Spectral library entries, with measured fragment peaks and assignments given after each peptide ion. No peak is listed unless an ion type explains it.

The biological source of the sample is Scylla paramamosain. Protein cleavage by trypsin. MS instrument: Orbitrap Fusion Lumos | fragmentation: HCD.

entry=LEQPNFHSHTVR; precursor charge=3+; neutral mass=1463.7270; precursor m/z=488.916
#Ion m/z,Relative intensity,Ion
101.07,240,immonium Q
102.06,130,immonium E
110.07,377,immonium H
120.08,68,immonium F
175.12,425,y1
184.11,80,internal PN-CO
212.10,521,internal PN
215.14,806,a2
225.10,145,internal HS
240.10,157,internal EQ-H2O
243.13,283,b2
257.14,64,internal FH-CO
258.11,68,internal EQ
274.19,112,y2
285.14,97,internal FH
326.15,46,internal SHT
359.17,126,internal PNF
359.69,148,y6-H2O²⁺
368.70,234,y6²⁺
375.24,262,y3
433.23,49,y7-H2O²⁺
442.23,112,y7²⁺
490.74,51,y8-NH3²⁺
495.27,52,y4-NH3
496.23,49,internal PNFH
499.25,145,y8²⁺
512.30,373,y4
538.78,56,y9-H2O²⁺
539.27,59,y9-NH3²⁺
547.78,267,y9²⁺
581.32,110,y5-H2O
599.33,1000,y5
602.81,198,y10-H2O²⁺
603.30,210,y10-NH3²⁺
718.38,79,y6-H2O
719.36,48,y6-NH3
736.39,664,y6
883.46,300,y7
980.48,52,y8-NH3
997.50,289,y8
1094.56,234,y9
Est. probability: 99%

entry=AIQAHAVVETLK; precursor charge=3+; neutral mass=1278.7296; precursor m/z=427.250
#Ion m/z,Relative intensity,Ion
101.07,59,immonium Q
110.07,543,immonium H
129.10,283,y1-H2O
130.09,303,y1-NH3
147.11,384,y1
157.13,1000,a2
185.13,85,b2
260.20,154,y2
280.14,98,internal AHA
308.17,116,internal HAV
312.16,79,internal VET-H2O
330.17,83,internal VET
337.16,107,internal QAH
361.24,158,y3
379.21,53,internal AHAV
407.24,74,internal HAVV
408.20,88,internal QAHA
448.76,114,y8²⁺
472.28,64,y4-H2O
490.29,108,y4
521.28,59,b5
589.36,143,y5
688.42,143,y6
759.46,227,y7
896.52,85,y8
Est. probability: 99%